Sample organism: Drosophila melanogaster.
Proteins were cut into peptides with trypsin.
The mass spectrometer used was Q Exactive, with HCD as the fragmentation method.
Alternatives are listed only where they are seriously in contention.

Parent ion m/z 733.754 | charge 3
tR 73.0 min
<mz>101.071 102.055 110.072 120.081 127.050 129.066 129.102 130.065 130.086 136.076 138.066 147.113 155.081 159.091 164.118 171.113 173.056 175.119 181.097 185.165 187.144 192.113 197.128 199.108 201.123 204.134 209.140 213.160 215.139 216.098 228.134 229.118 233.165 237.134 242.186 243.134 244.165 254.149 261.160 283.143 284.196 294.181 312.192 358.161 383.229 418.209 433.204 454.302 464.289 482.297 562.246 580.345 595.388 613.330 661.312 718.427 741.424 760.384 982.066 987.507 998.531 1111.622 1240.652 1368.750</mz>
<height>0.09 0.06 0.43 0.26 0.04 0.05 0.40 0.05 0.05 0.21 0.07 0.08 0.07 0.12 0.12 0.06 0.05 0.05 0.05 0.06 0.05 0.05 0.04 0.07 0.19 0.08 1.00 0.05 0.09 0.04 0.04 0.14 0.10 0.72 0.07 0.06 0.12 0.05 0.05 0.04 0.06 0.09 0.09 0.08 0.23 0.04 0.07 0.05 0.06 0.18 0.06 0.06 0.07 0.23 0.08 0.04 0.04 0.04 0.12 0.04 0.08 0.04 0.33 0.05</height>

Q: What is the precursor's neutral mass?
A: 2198.240 Da, calculated as (m/z − 1.00728) × 3.

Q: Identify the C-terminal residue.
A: Lysine, written K.

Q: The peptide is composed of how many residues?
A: Residues: 21.

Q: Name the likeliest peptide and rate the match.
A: HVPTLAVLKPGVVQVVENDGK
Estimated confidence: 0.99

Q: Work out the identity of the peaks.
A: 101.071: Q immonium | 102.055: E immonium | 110.072: H immonium | 129.102: y(1)-18 | 130.086: y(1)-17 | 147.113: y(1) | 155.081: internal-PG | 171.113: internal-AV | 173.056: internal-DG | 181.097: internal-PT-18 | 185.165: internal-VL-28 | 187.144: internal-TL-28 | 197.128: internal-VP | 199.108: internal-PT | 201.123: internal-VE-28 | 204.134: y(2) | 209.140: a(2) | 213.160: internal-VL | 215.139: internal-TL | 228.134: internal-VQ | 229.118: internal-VE | 237.134: b(2) | 242.186: internal-LK | 254.149: internal-PGV | 284.196: internal-LAV | 294.181: internal-PTL-18 | 312.192: internal-PTL | 383.229: internal-PTLA | 433.204: y(4) | 482.297: internal-PTLAV | 562.246: y(5) | 580.345: internal-PGVVQV | 661.312: y(6) | 718.427: b(7) | 741.424: y(14)^2+ | 760.384: y(7) | 982.066: y(19)^2+ | 987.507: y(9) | 1240.652: y(12) | 1368.750: y(13)

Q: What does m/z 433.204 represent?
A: Ion y(4) is the peak at m/z 433.204: the last 4 residues (NDGK), charge 1+.

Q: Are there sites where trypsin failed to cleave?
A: It has none.